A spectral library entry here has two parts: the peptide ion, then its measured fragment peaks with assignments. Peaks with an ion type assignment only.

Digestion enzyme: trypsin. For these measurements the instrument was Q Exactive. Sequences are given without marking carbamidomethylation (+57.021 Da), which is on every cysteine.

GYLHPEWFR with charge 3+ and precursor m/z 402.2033
110.072 0.507 = imm(H)
112.088 0.013 = imm(R-NH3)
120.081 0.069 = imm(F)
136.076 1.000 = imm(Y)
158.093 0.025 = y1-NH3
175.120 0.136 = y1
193.098 0.447 = a2
199.108 0.040 = internal PE-CO
221.092 0.014 = b2
223.156 0.142 = internal LH-CO
227.103 0.094 = internal PE
251.151 0.297 = internal LH
305.163 0.029 = y2-NH3
322.189 0.030 = y2
367.685 0.014 = y5 2+
413.182 0.048 = internal PEW
436.216 0.015 = y6 2+
491.242 0.022 = y3-NH3
508.267 0.129 = y3
619.302 0.011 = y4-H2O
637.314 0.048 = y4
717.342 0.032 = y5-NH3
734.366 0.581 = y5
853.411 0.043 = y6-H2O
Conf.: 0.99